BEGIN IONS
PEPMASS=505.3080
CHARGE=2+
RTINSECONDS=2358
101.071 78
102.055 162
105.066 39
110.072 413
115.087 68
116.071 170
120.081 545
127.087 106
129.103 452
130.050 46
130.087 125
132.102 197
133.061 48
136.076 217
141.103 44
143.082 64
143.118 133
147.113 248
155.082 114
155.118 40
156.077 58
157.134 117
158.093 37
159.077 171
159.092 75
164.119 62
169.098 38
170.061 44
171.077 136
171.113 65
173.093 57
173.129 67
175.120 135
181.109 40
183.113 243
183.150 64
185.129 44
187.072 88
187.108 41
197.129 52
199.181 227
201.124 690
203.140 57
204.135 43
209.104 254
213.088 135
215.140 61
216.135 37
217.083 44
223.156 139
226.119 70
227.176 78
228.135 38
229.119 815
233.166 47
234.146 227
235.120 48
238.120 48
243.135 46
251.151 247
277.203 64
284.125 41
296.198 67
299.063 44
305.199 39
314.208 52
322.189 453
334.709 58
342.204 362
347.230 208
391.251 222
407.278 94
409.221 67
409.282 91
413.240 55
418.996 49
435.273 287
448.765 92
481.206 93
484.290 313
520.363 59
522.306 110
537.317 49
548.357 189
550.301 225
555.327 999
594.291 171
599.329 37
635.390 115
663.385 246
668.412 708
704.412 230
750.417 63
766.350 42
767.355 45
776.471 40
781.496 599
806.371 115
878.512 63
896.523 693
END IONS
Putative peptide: LDLIAHISK, high
PTMs: none; Elemental formula: C46H80N12O13; Precursor error: +4.6 ppm; Share of listed intensity explained: 62%; Neutral mass: 1008.601 Da
Peak assignments: 110.072 (immonium H), 129.103 (y1-H2O), 130.087 (y1-NH3), 147.113 (y1), 157.134 (internal IA-CO), 181.109 (internal AH-CO), 185.129 (internal IA), 199.181 (internal LI-CO), 201.124 (a2), 209.104 (internal AH), 216.135 (y2-H2O), 223.156 (internal HI-CO), 227.176 (internal LI), 229.119 (b2), 234.146 (y2), 251.151 (internal HI), 314.208 (a3), 322.189 (internal IAH), 334.709 (y6 2+), 342.204 (b3), 347.230 (y3), 391.251 (y7 2+), 409.221 (internal AHIS), 413.240 (internal DLIA), 435.273 (internal LIAH), 448.765 (y8 2+), 484.290 (y4), 537.317 (y5-H2O), 555.327 (y5), 635.390 (a6), 663.385 (b6), 668.412 (y6), 776.471 (b7), 781.496 (y7), 878.512 (y8-H2O), 896.523 (y8)

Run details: The proteins had been digested by trypsin. Spectra were acquired by HCD fragmentation; the instrument was Orbitrap Exploris 480.